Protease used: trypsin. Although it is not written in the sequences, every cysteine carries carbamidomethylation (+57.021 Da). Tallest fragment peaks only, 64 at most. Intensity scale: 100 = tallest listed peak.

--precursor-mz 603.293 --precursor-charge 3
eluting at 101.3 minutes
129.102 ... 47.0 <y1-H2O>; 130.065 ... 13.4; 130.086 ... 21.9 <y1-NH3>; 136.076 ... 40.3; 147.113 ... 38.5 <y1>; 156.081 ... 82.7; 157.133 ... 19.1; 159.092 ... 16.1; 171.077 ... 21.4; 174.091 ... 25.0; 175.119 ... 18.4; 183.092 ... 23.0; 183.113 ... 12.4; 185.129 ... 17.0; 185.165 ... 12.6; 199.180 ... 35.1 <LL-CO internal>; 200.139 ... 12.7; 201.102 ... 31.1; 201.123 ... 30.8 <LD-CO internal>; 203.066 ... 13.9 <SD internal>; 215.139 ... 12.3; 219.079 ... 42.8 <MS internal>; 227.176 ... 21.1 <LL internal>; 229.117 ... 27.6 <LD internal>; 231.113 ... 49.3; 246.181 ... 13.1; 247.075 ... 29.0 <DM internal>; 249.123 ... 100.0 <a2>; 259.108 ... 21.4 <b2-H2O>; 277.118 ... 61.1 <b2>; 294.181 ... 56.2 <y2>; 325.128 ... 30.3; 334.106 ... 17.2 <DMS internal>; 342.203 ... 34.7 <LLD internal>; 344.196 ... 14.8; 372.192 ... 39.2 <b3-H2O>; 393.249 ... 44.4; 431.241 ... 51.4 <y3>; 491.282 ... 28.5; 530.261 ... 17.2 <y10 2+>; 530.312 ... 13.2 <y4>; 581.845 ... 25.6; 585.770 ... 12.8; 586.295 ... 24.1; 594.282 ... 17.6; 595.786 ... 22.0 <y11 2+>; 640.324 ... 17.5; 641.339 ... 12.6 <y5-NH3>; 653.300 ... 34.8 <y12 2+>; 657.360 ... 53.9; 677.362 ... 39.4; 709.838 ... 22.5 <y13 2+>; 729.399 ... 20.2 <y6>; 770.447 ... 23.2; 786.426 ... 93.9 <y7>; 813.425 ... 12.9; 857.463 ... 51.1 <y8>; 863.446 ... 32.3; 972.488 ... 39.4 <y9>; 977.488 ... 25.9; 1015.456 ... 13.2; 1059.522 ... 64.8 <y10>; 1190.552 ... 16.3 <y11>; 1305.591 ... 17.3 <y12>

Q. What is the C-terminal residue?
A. K, that is, lysine.

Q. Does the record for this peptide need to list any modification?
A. None to report.

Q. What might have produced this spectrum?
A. EFLLDMSDAGAQVHFK (0.99)

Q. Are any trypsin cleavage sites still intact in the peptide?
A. None present.